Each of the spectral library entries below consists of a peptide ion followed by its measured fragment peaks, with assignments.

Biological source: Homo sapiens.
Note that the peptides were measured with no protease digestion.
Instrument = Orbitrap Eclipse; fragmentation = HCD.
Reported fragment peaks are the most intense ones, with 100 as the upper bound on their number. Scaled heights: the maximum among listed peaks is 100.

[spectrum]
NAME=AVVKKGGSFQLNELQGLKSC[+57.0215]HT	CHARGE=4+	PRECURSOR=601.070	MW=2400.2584
m/z (Th)   rel. int.  Annotation
120.0619   6          y2-H2O++
120.0791   32         immonium F
122.2926   5
123.3024   5
129.1006   57
143.1164   100        a2
144.0857   6
171.1117   58         b2
173.1308   6
181.5642   22
203.1013   42
216.0954   8
228.1729   13
239.1153   8          y2-H2O
242.1513   10
244.0911   20
254.1554   9
257.1224   21         y2
339.1622   13
345.1661   21
357.1775   23         internal LNE
358.5699   8
368.1337   9
408.2272   10
417.1536   10         y3
423.7602   8
446.2718   26
454.2751   57
459.1534   12
465.5954   10
468.2082   9
485.2274   10
501.7820   10         b10++
504.1959   27         y4
507.4641   29
507.6630   28
507.8657   32
522.2760   21         y9++
549.8096   9          b11-NH3++
564.2975   11
564.5654   14
570.2892   14
571.5682   13
571.7994   14
573.3466   50
574.3349   14
577.7903   12         y10-H2O++
583.3164   13         y21++++
584.3135   15
586.8019   11
592.3132   11
592.8182   12
593.3016   14
596.5726   42         parent-H2O++++
596.8180   57         parent-NH3++++
597.0687   48         parent-NH3++++ 13C
597.5506   15
603.3162   15
605.3260   21
618.6450   10
632.2845   25         y5
634.8038   21         y11-H2O++
643.8131   48         y11++
655.3342   15
671.3694   17         b13-NH3++
679.8718   24         b13++
683.3258   20
700.3556   52         y12++
704.4130   15
705.3793   15
706.3582   12
711.3712   26         y19+++
712.0301   15
733.3799   18
738.3770   12
738.7555   16
739.0596   17
739.3489   23
744.3882   35         y20+++
748.3337   19
755.8758   21         y13-NH3++
764.8889   13
802.3898   58         y7
803.4114   47
804.3994   23
832.4541   31
853.4240   12
913.4156   29         y8-NH3
930.4620   17         y8
931.4819   13
972.4971   12
1000.4871  51
1001.4719  24
1002.5408  17
Est. probability: 0.99

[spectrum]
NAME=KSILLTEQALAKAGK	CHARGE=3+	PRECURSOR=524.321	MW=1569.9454
m/z (Th)   rel. int.  Annotation
129.1006   49         y1-H2O
133.0413   7
136.0745   6
175.1063   15
178.0519   26
181.5638   8
204.1310   7          y2
231.1042   6
247.1270   14
248.1265   6
249.1229   15
275.1691   11         y3
277.1181   16
294.1917   7          y6++
314.2076   7
384.2446   9
384.7359   7          b7-NH3++
385.2380   12         y8-NH3++
403.2657   13         y4
442.3027   11         b4
457.2758   6          b8++
460.7323   7
474.3028   30         y5
486.2366   10
494.5037   14
494.7520   8
501.5016   13
501.7578   8
503.2570   8
503.4519   11
518.6478   25         parent-NH3+++
518.9830   28         parent-NH3+++ 13C
519.2827   30
519.5233   14
526.2727   30
526.5231   23
530.5309   10
530.7726   8
551.2874   13
551.5345   8
555.3860   15         b5
558.2859   30
558.5352   24
565.3306   6          y11++
566.3171   6
568.2919   7
568.5343   10
571.2891   7
572.5398   34
572.7902   27
576.7959   27
577.0473   21
585.5432   6
585.7927   7
587.3864   33         y6
589.7966   46
590.0460   40
601.2880   10
601.5397   11
604.0496   38
604.3020   31
605.5493   100
605.7991   97
608.3027   15
612.5477   33
612.8005   32
620.0457   8
626.8032   48
627.0527   47
631.3003   9
631.5513   7
638.4236   10         b6-H2O
653.3228   15
653.6654   7
656.4210   10         b6
658.4237   35         y7
659.4085   13
662.6586   11
668.3407   6
678.4058   8          y13++
686.3466   7
692.0296   7
695.6835   14
701.3625   10
701.6826   7
720.3380   10
721.9361   19         y14++
738.3851   7
744.0465   8
757.3771   14
763.0503   14
769.4500   12         y8-NH3
770.4385   6
785.4685   17         b7
786.4650   20
913.5441   10         b8
915.5195   8          y9
984.5787   10         b9
985.5615   9
1016.5766  7          y10
Est. probability: 0.99

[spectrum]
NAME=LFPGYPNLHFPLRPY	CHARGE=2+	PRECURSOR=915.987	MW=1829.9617
m/z (Th)   rel. int.  Annotation
120.0796   15         immonium F
120.0951   2
123.0737   2
129.1013   8
130.0631   3
130.1007   3
136.0753   15         immonium Y
149.5546   3
155.0806   19         internal PG
159.0913   9
166.5114   3
173.1274   13
181.5418   9
181.5792   6
182.0794   8          y1
186.0879   3
201.1239   11
212.1039   11         internal PN
233.1644   16         a2
239.0980   5
261.1602   4          b2
279.1328   7          y2
285.1352   3          internal HF
290.1500   8
306.6770   3
318.1455   17         internal PGY
325.1859   6          internal PNL
326.2040   4
327.1441   4
331.1457   4
334.1234   4
367.2441   7          internal PLR
434.2498   4
462.2434   8          internal PNLH
514.3218   5
578.2886   5          b5
609.3227   9
614.3038   4
627.3436   25         y10++
641.2824   5
645.3771   39         y5
646.8586   7
647.3686   7
692.8765   6
693.1303   10
693.3719   7
708.8859   5          y11++
709.3822   5          y11++ 13C
769.3529   9
777.4231   6
779.3908   7
785.9136   100        y13++
792.4399   29         y6
840.3855   5
859.4382   8          y14++
887.5037   5
893.4863   6
893.8369   5
909.4669   6
926.4532   11
929.5016   25         y7
930.4931   9
975.5277   7
1042.5618  6
1043.5621  6
1113.5127  7
1114.5593  5
1156.6024  7
1253.6796  66         y10
1255.7036  8
1417.7874  5
1473.8047  7
1474.7681  7
1570.8094  30         y13
1572.7604  8
Est. probability: 0.99